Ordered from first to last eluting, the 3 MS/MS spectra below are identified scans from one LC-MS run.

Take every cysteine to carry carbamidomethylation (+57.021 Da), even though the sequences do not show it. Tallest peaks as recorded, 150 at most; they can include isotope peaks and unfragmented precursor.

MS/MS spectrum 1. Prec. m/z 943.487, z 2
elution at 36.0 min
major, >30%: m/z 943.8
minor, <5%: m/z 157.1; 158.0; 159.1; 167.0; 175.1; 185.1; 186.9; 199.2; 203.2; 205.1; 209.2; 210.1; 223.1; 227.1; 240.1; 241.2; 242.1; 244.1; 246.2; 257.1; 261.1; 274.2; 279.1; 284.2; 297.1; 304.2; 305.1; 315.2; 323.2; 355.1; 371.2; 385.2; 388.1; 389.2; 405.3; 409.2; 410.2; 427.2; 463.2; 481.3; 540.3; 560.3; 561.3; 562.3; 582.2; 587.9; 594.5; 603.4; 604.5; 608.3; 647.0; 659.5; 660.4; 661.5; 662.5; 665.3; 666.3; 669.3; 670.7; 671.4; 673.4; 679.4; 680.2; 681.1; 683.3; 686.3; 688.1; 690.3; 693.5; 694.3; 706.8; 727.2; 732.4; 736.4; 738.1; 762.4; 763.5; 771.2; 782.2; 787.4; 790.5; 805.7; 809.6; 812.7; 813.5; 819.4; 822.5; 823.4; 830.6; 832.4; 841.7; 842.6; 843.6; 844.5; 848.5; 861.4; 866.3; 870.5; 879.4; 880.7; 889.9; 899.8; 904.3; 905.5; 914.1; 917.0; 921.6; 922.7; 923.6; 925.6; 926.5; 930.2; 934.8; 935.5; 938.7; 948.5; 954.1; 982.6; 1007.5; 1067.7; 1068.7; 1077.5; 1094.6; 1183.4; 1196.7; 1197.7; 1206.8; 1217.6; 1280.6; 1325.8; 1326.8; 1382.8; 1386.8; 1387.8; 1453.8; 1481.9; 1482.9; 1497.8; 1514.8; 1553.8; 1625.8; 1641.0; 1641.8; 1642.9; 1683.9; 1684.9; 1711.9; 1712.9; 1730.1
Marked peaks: 175.1 (y1); 199.2 (a2); 209.2 (b2-H2O); 227.1 (b2); 304.2 (y2); 355.1 (b3); 405.3 (y3); 540.3 (b5); 561.3 (y5); 562.3 (y5 M+1); 690.3 (y6); 809.6 (b7); 819.4 (y7); 830.6 (y14++); 934.8 (p-H2O++); 948.5 (y8); 1077.5 (y9); 1196.7 (b10); 1325.8 (b11); 1326.8 (b11 M+1); 1711.9 (b15); 1712.9 (b15 M+1)
Assignment: LLQQGLREEEEGVTER [0.99]
Modifications: none | Share of listed intensity explained: 11% | Bonds covered: 11 of 15

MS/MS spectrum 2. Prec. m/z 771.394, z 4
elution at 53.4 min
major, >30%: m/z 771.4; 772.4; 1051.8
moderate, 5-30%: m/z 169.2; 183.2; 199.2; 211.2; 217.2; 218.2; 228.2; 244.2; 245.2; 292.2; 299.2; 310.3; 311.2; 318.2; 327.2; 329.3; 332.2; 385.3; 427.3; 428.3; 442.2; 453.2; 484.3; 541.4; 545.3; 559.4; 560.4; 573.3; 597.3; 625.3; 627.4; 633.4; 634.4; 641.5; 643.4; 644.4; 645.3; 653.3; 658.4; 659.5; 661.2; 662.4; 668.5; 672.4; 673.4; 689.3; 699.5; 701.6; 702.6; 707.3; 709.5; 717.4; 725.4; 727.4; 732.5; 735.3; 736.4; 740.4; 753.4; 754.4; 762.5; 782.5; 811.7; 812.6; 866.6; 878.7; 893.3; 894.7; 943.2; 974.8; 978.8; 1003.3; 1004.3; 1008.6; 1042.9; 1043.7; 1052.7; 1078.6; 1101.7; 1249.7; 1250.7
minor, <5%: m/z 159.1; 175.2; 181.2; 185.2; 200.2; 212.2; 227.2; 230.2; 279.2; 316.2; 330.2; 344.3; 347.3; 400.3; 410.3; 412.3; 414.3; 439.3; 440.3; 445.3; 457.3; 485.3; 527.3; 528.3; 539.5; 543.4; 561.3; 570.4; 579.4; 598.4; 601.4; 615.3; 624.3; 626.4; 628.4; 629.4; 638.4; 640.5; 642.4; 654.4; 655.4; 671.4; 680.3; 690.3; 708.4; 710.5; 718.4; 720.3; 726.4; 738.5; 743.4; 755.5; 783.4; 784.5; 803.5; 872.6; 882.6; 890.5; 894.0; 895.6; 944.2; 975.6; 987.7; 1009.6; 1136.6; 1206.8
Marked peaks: 217.2 (a2); 227.2 (b2-H2O); 347.3 (y3); 427.3 (b4-H2O); 445.3 (b4); 484.3 (y4); 485.3 (y4 M+1); 573.3 (b6); 579.4 (y5-H2O); 597.3 (y5); 672.4 (b7); 673.4 (b7 M+1); 701.6 (y18+++); 811.7 (y14++); 866.6 (y7); 882.6 (b9); 893.3 (y15++); 974.8 (y16++); 1003.3 (y17++ or b19++); 1051.8 (y18++ or b20++)
Assignment: IMEAAGVPIVPGYYGEDQNPDRLLHEAK [0.99]
Modifications: none | Share of listed intensity explained: 21% | Bonds covered: 12 of 27

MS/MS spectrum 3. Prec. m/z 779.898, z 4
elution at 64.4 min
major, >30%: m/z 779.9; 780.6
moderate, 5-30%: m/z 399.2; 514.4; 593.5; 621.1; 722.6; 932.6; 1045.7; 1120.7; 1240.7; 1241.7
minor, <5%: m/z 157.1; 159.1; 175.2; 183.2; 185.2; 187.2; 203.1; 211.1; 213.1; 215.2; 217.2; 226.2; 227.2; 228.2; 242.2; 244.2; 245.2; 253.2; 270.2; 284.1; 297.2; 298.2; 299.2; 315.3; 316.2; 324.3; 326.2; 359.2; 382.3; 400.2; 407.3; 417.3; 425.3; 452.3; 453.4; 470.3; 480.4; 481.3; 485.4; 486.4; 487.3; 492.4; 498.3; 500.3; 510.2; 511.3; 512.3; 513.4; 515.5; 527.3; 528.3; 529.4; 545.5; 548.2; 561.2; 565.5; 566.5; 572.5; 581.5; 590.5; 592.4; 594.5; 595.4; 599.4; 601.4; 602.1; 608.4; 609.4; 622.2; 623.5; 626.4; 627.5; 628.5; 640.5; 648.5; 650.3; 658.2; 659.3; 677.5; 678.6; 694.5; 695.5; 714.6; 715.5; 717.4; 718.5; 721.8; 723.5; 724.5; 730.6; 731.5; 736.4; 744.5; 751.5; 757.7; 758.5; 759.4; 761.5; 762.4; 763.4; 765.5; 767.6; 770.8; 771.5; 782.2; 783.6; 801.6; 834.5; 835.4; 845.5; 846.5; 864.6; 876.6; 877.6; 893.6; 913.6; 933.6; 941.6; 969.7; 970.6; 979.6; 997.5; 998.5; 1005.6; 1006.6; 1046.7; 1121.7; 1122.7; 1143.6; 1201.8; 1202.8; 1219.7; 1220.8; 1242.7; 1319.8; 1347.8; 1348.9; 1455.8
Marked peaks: 159.1 (imm(W)); 226.2 (y2-H2O); 244.2 (y2); 253.2 (b2-NH3); 270.2 (b2); 407.3 (y3); 480.4 (b4); 593.5 (b5); 594.5 (b5 M+1); 621.1 (y9++); 722.6 (b6); 723.5 (b6 M+1); 730.6 (y5); 758.5 (b13-H2O++); 767.6 (b13++); 801.6 (b7-H2O); 893.6 (y6); 1005.6 (b9); 1006.6 (b9 M+1); 1120.7 (b10); 1121.7 (b10 M+1); 1143.6 (y8); 1201.8 (b11-H2O); 1202.8 (b11-H2O M+1); 1219.7 (b11); 1220.8 (b11 M+1); 1240.7 (y9); 1241.7 (y9 M+1); 1347.8 (b12); 1348.9 (b12 M+1)
Assignment: LRPLIEPGEDVQWETLPSYYHWYPK [0.99]
Modifications: none | Share of listed intensity explained: 21% | Bonds covered: 15 of 24

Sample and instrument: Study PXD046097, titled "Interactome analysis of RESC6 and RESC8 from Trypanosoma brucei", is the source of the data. Organism(s): Trypanosoma brucei. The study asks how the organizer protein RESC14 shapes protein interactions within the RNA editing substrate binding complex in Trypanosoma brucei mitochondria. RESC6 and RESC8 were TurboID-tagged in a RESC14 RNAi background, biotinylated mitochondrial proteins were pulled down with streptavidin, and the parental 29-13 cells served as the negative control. Experimental condition: strain: procyclic form 29-13; material: mitochondrial extract; extract: streptavidin pulldown of biotinylated proteins; genotype: RESC6-TurboID, RESC14 RNAi. The sample was digested using trypsin. How were the spectra acquired? On Orbitrap Fusion Lumos, using HCD. Expect fragment mass errors of up to 0.5 m/z.